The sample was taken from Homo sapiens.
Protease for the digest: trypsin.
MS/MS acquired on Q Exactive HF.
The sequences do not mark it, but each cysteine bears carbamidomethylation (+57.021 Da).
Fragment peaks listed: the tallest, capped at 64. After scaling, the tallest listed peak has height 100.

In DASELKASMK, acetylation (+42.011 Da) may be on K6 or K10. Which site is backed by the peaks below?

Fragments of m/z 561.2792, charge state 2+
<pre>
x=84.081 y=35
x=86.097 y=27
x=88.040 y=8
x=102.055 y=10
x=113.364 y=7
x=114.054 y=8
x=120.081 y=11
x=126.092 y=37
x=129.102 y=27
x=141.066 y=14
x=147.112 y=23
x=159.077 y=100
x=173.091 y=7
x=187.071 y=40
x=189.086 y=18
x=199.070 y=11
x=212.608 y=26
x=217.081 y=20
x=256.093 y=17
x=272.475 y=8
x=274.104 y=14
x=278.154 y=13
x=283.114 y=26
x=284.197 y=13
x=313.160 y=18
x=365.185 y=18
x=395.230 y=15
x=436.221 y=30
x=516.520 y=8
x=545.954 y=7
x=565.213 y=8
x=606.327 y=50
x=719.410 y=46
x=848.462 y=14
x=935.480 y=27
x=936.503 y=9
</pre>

Supporting ion data: y1 at 147.112, y3 at 365.185 and y4 at 436.221. Fit: K6, not K10. The modification is located at K6, i.e. DASELK[+42.0106]ASMK.

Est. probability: 0.99
What each peak is:
imm K-NH3	84.08
imm L/I	86.10
a1	88.04
imm E	102.06
imm K(ac)-NH3	126.09
y1-H2O	129.10
y1	147.11
a2	159.08
b2	187.07
internal-SE-CO	189.09
internal-SE-H2O	199.07
internal-SE	217.08
b3-H2O	256.09
b3	274.10
y2	278.15
internal-LK[+42.0106]	284.20
y3	365.19
y4	436.22
y5	606.33
y6	719.41
y7	848.46
y8	935.48